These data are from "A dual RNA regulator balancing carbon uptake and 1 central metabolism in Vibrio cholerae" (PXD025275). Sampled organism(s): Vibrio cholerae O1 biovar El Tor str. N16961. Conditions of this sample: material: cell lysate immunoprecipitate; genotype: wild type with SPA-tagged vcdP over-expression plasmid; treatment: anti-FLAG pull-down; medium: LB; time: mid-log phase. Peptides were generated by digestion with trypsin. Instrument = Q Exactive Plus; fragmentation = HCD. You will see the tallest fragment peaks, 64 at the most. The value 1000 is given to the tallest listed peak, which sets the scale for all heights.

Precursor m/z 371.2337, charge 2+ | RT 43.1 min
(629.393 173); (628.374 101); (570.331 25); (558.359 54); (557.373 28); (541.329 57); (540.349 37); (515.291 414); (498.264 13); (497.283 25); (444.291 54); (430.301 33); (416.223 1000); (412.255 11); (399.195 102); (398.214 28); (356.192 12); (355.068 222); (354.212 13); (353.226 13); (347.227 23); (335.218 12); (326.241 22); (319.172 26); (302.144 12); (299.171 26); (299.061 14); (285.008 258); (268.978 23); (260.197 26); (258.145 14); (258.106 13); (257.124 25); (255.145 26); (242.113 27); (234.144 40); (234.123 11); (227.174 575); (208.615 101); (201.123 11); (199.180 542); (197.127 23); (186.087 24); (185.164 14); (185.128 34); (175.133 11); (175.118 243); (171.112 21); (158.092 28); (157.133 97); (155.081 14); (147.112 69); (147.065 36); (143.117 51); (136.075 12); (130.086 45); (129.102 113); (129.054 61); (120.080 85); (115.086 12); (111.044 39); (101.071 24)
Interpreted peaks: 155.081: int PG; 158.092: y1-NH3; 175.118: y1; 197.127: int VP; 199.180: a2; 208.615: y4^2+; 227.174: b2; 242.113: int PGS; 302.144: y3-NH3; 319.172: y3; 326.241: b3; 398.214: y4-H2O; 399.195: y4-NH3; 416.223: y4; 497.283: y5-H2O; 498.264: y5-NH3; 515.291: y5; 628.374: y6
First choice: LLVPGSR
Probability correct: 0.99
Elemental formula: C33H60N10O9
Monoisotopic mass: 740.4545 Da
Precursor mass error: -2.2 ppm
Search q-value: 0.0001
Protein match: Transcriptional activator protein NhaR (nhaR, P52692)
Residues whose order the peaks leave open: G5-S6